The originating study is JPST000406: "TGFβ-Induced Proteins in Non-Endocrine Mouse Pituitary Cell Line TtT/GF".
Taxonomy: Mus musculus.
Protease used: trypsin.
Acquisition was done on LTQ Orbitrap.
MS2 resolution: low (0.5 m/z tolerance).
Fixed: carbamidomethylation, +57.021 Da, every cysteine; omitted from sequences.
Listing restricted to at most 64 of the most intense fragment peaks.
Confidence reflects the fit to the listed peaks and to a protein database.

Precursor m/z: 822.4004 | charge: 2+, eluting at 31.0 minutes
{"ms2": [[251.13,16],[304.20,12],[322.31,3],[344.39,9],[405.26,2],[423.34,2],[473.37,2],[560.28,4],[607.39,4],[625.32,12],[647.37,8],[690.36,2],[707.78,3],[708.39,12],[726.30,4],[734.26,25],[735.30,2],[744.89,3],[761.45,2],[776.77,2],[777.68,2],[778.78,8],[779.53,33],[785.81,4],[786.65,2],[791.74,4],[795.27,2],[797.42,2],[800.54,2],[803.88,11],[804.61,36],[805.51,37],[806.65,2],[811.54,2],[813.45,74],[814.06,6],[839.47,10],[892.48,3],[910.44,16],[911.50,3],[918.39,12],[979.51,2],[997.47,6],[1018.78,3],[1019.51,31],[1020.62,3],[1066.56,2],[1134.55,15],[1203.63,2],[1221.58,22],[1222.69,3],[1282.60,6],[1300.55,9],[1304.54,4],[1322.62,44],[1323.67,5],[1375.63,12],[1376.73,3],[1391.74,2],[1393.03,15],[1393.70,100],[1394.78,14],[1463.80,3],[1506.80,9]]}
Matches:
1. HLATSDTLASSSEYR(+6.02), probability 99%
Mods: a heavy SILAC label on R15
Molecular formula: C62[13C]6H108N20O27
Theoretical neutral mass: 1642.7894 Da
Explained intensity: 79%
Backbone bonds with an ion: 13 of 14
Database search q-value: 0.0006
From protein: Endoplasmic reticulum metallopeptidase 1 (Ermp1, Q3UVK0)
Location: 375-389
Protein's organism: Mus musculus
Precursor neutral mass: 1642.786 Da
Order not shown by the fragments: S12-E13
Explained peaks: 251.13: b2+, 304.20: b3-H2O+, 322.31: b3+, 344.39: y2+, 405.26: b4-H2O+, 423.34: b4+, 560.28: y4+, 607.39: b6-H2O+, 625.32: b6+, 647.37: y5+, 708.39: b7-H2O+, 726.30: b7+, 734.26: y6+, 735.30: y6+ M+1, 744.89: y14-H2O++, 805.51: y7+, 806.65: y7+ M+1, 813.45: prec-H2O++, 839.47: b8+, 892.48: b9-H2O+, 910.44: b9+, 911.50: b9+ M+1, 918.39: y8+, 979.51: b10-H2O+, 997.47: b10+, 1019.51: y9+, 1020.62: y9+ M+1, 1066.56: b11-H2O+, 1134.55: y10+, 1203.63: y11-H2O+, 1221.58: y11+, 1222.69: y11+ M+1, 1282.60: b13-H2O+, 1300.55: b13+, 1304.54: y12-H2O+, 1322.62: y12+, 1323.67: y12+ M+1, 1375.63: y13-H2O+, 1393.70: y13+, 1394.78: y13+ M+1, 1463.80: b14+, 1506.80: y14+